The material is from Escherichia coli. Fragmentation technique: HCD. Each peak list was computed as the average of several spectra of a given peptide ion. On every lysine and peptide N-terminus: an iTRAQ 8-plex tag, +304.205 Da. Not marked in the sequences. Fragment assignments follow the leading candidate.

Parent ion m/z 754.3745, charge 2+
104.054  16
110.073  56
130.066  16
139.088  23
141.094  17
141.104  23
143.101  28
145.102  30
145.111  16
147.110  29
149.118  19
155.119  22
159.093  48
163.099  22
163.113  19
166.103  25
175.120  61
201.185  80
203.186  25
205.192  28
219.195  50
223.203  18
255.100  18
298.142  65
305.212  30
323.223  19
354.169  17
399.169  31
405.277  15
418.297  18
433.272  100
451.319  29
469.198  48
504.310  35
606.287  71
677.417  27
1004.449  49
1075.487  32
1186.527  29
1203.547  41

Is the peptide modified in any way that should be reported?
No.

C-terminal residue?
Arginine, i.e. R.

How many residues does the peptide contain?
9 residues long.

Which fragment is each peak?
433.272 b(1), 606.287 y(4), 175.120 y(1), 1004.449 y(7), 159.093 immonium W, 504.310 b(2), 1075.487 y(8), 399.169 internal PWD, 305.212 whole tag, 104.054 immonium M, 405.277 a(1)

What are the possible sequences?
QAPWDMWNR (99%)

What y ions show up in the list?
y1, y4, y7 and y8.

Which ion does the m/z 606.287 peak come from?
The ion y(4) accounts for m/z 606.287: the last 4 residues (MWNR), charge 1+.